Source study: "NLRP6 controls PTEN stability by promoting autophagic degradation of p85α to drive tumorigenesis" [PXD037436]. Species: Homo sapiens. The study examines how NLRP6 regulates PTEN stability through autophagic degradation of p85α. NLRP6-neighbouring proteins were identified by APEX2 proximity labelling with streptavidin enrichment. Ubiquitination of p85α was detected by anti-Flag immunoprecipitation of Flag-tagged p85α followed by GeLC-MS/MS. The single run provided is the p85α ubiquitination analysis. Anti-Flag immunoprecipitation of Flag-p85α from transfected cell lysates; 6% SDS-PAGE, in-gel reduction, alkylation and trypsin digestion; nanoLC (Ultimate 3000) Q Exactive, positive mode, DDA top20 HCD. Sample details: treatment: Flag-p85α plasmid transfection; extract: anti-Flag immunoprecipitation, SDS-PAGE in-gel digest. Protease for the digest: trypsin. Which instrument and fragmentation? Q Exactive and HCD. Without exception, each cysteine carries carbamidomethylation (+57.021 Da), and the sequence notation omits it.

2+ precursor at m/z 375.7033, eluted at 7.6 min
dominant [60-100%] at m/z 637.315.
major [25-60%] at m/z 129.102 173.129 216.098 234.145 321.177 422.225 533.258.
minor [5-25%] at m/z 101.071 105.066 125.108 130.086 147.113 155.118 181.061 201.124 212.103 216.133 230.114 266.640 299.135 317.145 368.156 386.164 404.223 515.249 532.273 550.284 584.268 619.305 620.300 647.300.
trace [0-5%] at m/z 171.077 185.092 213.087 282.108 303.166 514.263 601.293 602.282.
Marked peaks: 147.113 = y1 | 234.145 = y2 | 321.177 = y3 | 422.225 = y4 | 550.284 = y5 | 637.315 = y6 | 201.124 = b2 | 129.102 = y1-H2O | 130.086 = y1-NH3 | 216.133 = y2-H2O | 303.166 = y3-H2O | 532.273 = y5-H2O | 533.258 = y5-NH3 | 266.640 = y5-H2O(2+) | 619.305 = y6-H2O | 173.129 = a2 | 212.103 = QT-H2O internal | 216.098 = SQ internal | 230.114 = QT internal | 299.135 = SQT-H2O internal | 317.145 = SQT internal | 101.071 = immonium Q
What it could be:
- LSQTSSK | very high, 99%
Intensity explained: 83%; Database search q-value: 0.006; Neutral mass: 749.392 Da